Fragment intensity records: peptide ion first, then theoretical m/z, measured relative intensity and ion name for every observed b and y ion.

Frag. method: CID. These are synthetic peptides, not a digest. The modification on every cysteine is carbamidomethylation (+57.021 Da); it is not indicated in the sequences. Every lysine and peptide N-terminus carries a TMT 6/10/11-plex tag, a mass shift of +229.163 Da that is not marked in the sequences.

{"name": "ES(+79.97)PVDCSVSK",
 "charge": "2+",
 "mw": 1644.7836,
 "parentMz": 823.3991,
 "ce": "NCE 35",
 "peaks": [[359.213, 8, "b1"], [376.276, 8, "y1"], [463.308, 10, "y2"], [526.211, 19, "b2"], [560.797, 1, "y8^2"], [562.376, 3, "y3"], [623.264, 2, "b3"], [649.408, 7, "y4"], [722.332, 10, "b4"], [809.439, 47, "y5"], [837.359, 19, "b5"], [924.466, 11, "y6"], [997.390, 2, "b6"], [1023.534, 1, "y7"], [1084.422, 1, "b7"], [1120.587, 100, "y8"], [1270.522, 2, "b9"], [1287.585, 3, "y9"]]}

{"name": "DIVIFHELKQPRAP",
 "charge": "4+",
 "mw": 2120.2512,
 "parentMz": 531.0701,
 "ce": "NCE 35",
 "peaks": [[284.664, 4, "y5^2"], [343.209, 2, "y3"], [345.197, 7, "b1"], [435.593, 55, "y9^3"], [440.262, 11, "y4"], [458.281, 14, "b2"], [463.293, 17, "y6^2"], [477.784, 14, "b6^2"], [484.616, 31, "y10^3"], [518.653, 17, "b9^3"], [519.835, 24, "y7^2"], [522.310, 5, "y11^3"], [542.305, 9, "b7^2"], [555.333, 1, "y12^3"], [557.350, 37, "b3"], [561.340, 19, "b10^3"], [568.320, 5, "y5"], [584.356, 94, "y8^2"], [593.028, 8, "y13^3"], [598.847, 9, "b8^2"], [645.724, 3, "b12^3"], [652.885, 100, "y9^2"], [669.403, 6, "b13^3"], [670.434, 44, "b4"], [726.420, 50, "y10^2"], [782.962, 11, "y11^2"], [817.502, 31, "b5"]]}

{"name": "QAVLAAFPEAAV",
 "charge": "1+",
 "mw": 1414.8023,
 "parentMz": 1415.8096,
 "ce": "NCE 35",
 "peaks": [[429.266, 8, "b2"], [486.256, 1, "y5"], [528.334, 22, "b3"], [641.418, 32, "b4"], [712.456, 46, "b5"], [783.493, 82, "b6"], [930.561, 100, "b7"], [1156.656, 10, "b9"], [1227.693, 15, "b10"], [1298.731, 23, "b11"]]}